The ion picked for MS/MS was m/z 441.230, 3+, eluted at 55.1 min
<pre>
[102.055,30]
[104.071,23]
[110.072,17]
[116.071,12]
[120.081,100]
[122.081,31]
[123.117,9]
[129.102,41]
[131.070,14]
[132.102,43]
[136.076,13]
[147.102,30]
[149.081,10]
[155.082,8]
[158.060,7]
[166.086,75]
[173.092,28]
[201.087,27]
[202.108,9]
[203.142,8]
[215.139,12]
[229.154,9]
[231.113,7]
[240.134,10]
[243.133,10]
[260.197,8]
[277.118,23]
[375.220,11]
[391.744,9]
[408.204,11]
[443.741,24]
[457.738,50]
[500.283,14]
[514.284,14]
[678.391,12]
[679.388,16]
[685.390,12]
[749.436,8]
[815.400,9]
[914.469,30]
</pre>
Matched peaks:
m/z 166.09: y1
m/z 815.40: b7
m/z 408.20: b7(2+)
m/z 914.47: b8
m/z 457.74: b8(2+)
m/z 514.28: b9(2+)
m/z 277.12: y2-H2O
m/z 240.13: b2-H2O
m/z 102.06: E immonium
m/z 120.08: F immonium
Best candidate: KERTNEGVIEF
Certainty: high, 90%
Mods: none
Molecular formula: C57H92N16O20
Calculated mass: 1320.6674 Da
Matched intensity: 42%
Protein match: Serine/arginine-rich splicing factor 6 (SRSF6, Q13247)
Precursor neutral mass: 1320.668 Da
Residues the ladder does not order: K1-G7

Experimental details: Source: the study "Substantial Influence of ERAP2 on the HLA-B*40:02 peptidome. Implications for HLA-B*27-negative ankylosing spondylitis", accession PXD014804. organism=Homo sapiens. Digestion protocol: none (no protease). Setup: Q Exactive, HCD.